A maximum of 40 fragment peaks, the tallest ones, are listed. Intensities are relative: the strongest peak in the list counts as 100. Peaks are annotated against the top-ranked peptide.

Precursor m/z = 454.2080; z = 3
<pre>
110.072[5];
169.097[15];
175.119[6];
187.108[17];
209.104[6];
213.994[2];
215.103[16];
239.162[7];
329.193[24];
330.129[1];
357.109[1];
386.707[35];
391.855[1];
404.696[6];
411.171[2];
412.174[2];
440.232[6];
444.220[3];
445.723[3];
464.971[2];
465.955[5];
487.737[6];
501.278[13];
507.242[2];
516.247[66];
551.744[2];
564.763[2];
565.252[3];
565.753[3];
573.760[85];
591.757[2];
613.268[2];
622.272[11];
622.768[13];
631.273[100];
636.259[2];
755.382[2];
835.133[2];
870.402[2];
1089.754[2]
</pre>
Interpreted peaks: y1 = 175.119; y5 = 501.278; y6^2+ = 329.193; y7^2+ = 386.707; y8^2+ = 444.220; y9^2+ = 487.737; y10^2+ = 516.247; y11^2+ = 573.760; y12^2+ = 631.273; b2 = 215.103; b3 = 330.129; y7-NH3 = 755.382; y8-NH3 = 870.402; y10-H2O^2+ = 507.242; y11-NH3^2+ = 565.252; y12-H2O^2+ = 622.272; a2 = 187.108; int. PA = 169.097; y11-NH3^2+ isotope = 565.753; y12-H2O^2+ isotope = 622.768
Interpretation: VDDGSDDRPAGTR
P(correct): 0.99
Modifications: none
Chemical formula: C52H85N19O24
Precursor mass error: +0.5 ppm
Bond coverage: 9 of 12
From protein: PDZ and LIM domain protein 3 (PDLIM3, Q53GG5)
Measured neutral mass: 1359.602 Da

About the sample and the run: The sample comes from Homo sapiens. The fragments were produced by HCD.